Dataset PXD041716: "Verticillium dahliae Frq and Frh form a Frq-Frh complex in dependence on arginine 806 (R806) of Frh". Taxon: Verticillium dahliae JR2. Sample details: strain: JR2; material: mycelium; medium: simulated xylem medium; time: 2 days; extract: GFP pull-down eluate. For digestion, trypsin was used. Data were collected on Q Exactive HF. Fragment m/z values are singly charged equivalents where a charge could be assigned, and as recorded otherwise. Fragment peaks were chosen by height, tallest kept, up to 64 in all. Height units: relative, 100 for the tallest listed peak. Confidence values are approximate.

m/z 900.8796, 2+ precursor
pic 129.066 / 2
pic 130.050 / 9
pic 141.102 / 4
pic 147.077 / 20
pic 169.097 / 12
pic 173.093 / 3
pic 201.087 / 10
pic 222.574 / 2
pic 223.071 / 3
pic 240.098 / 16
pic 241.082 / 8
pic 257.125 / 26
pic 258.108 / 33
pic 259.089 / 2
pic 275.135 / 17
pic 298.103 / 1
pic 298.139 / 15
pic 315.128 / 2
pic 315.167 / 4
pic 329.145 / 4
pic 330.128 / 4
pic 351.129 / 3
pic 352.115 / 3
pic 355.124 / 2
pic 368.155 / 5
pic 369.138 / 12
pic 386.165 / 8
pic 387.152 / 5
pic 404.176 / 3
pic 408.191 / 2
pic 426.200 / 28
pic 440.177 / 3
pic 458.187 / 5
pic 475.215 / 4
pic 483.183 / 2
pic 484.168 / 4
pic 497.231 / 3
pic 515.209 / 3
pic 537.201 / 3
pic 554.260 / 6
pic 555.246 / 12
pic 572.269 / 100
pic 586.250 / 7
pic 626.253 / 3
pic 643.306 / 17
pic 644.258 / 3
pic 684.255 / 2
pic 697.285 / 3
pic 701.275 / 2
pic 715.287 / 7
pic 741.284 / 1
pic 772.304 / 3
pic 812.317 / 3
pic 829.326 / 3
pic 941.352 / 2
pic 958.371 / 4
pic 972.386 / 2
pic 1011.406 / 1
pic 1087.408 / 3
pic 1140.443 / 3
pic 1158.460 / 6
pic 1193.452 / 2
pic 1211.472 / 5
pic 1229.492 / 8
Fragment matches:
y1 +Q 147.08
y2 +Q 275.14
y3 +E 404.18
y4 +A 475.22
y5 +P 572.27
y6 +A 643.31
b2 +AE 201.09
b3 +E 330.13
b4 +Q 458.19
b5 +Q 586.25
b6 +E 715.29
b7 +G 772.30
b8 +G 829.33
b9 +E 958.37
b10 +E 1087.41
b11 +A 1158.46
b12 +A 1229.49
y1-H2O 129.07
y1-NH3 130.05
y2-H2O 257.13
y2-NH3 258.11
y3-H2O 386.17
y3-NH3 387.15
y5-H2O 554.26
y5-NH3 555.25
b4-H2O 440.18
b6-H2O 697.29
b8-NH3 812.32
b9-NH3 941.35
b11-H2O 1140.44
b12-H2O 1211.47
a2 173.09
int(AP-CO) 141.10
int(AP) 169.10
int(PAE) 298.14
int(QEG) 315.13
int(AEQ) 329.15
int(PAEQ) 426.20
int(EEQQ) 515.21
Possible sequences:
1. AEEQQEGGEEAAPAEQQ (prob. 0.99)
Elemental formula: C71H109N21O34; Monoisotopic mass: 1799.7446 Da; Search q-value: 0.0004; Protein match: 40S ribosomal protein S3 (BJF96_g4548, A0A2J8CNG2); Protein positions: 246-262; Organism: Verticillium dahliae; Precursor neutral mass: 1799.745 Da